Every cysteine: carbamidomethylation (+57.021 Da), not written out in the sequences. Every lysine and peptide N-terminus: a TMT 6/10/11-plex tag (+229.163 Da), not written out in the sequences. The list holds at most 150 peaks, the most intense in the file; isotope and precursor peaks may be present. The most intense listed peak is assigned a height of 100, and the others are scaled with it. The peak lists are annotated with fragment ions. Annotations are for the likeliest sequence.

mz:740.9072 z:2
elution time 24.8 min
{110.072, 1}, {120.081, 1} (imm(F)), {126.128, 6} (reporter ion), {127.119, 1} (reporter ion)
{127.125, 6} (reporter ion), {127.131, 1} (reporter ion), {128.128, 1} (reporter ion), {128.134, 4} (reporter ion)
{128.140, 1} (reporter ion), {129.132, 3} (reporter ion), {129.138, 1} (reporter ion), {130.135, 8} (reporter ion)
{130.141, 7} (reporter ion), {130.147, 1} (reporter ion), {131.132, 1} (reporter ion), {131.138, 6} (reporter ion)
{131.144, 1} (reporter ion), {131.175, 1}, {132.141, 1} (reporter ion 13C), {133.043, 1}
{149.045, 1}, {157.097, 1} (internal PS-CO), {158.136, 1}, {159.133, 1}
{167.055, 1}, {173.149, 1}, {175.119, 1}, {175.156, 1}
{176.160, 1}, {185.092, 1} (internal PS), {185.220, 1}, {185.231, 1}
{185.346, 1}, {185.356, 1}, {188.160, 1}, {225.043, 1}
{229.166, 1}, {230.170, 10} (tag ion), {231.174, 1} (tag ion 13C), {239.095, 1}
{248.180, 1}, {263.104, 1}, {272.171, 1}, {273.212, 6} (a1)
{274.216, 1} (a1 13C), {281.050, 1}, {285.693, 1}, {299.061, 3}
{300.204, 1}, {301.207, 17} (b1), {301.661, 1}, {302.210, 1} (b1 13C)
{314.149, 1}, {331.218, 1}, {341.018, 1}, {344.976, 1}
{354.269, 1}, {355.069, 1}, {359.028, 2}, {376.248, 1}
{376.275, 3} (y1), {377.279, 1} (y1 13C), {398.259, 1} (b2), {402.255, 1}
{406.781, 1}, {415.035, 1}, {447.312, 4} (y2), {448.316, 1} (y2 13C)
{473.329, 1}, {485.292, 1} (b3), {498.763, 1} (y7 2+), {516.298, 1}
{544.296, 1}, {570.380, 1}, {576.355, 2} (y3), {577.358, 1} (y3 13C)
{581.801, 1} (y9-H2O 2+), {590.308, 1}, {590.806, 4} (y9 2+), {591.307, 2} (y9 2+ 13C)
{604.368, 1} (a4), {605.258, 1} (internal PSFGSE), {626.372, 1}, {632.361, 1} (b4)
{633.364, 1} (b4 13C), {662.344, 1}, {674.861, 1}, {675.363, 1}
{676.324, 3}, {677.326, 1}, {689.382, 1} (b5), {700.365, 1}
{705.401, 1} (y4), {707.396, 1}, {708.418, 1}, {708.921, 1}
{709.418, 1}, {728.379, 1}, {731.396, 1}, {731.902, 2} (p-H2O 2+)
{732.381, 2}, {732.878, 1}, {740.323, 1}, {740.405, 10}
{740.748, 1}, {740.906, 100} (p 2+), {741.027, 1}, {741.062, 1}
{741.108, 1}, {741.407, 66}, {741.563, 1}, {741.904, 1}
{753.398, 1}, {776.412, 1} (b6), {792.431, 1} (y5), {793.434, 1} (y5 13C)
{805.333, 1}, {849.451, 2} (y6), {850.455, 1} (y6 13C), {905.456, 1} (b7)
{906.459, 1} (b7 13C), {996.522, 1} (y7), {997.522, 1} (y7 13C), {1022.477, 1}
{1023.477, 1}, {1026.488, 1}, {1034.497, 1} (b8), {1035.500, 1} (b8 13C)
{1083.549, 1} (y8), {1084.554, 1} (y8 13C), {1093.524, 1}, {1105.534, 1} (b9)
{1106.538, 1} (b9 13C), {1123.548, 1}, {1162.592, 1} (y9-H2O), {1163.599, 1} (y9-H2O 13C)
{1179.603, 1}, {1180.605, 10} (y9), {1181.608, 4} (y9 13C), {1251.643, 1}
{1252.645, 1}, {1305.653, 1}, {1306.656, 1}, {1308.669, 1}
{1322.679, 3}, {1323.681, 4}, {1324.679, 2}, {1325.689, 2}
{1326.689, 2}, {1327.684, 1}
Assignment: APSFGSEEAK
Confidence: 0.99
Molecular formula: C60[13C]8H107N13[15N]2O21
Cleavages seen: 9 of 9
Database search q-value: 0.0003
From protein: cytochrome-c3 hydrogenase (DQK91_07030, A0A6P1ZIM3)
Location: 250-259
Species: Oceanidesulfovibrio marinus
Termini: one end was not made by the enzyme
Residues whose order the peaks leave open: none

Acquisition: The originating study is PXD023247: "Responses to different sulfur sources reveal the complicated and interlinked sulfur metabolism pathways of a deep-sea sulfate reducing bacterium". In terms of species, the sample is from Oceanidesulfovibrio marinus. Sample conditions: run type: fraction series; strain: CS1; material: cells. enzyme=trypsin. Recorded with HCD fragmentation (instrument: Q Exactive Plus).